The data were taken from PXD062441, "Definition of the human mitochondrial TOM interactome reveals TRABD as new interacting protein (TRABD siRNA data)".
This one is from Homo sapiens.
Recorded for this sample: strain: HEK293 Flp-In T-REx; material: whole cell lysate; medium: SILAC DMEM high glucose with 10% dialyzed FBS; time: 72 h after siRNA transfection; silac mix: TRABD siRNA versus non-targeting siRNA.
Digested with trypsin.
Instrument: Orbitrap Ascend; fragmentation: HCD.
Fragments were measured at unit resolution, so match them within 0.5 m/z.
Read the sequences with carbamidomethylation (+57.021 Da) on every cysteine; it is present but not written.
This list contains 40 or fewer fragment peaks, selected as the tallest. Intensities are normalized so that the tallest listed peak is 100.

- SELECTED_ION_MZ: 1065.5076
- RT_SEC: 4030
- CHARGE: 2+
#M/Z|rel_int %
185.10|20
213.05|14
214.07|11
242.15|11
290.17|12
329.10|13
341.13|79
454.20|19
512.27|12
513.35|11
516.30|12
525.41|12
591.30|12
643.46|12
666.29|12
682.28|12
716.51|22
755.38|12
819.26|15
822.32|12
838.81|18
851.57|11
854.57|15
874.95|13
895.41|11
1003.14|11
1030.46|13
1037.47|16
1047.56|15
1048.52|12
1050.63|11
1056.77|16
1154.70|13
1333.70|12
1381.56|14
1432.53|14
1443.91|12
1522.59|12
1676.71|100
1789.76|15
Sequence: IVQIPFCGEIDCEDWIK[Label:13C(6)15N(2)]
Confidence in the match: strong
Formula: C89[13C]6H144N20[15N]2O29S2; Monoisotopic mass: 2129.0053 Da; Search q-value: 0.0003; From protein: Bifunctional glutamate/proline--tRNA ligase (EPRS1, P07814); Protein positions: 1442-1458; Protein's organism: Homo sapiens; Precursor neutral mass: 2129.001 Da; Order taken from the database: I1-V2, P5-F6, C7-K17
Marked peaks: 185.10 is a2+; 213.05 is b2+; 341.13 is b3+; 454.20 is y3+ or b4+; 838.81 is y13++; 895.41 is y14++; 1432.53 is y11+; 1676.71 is y13+; 1789.76 is y14+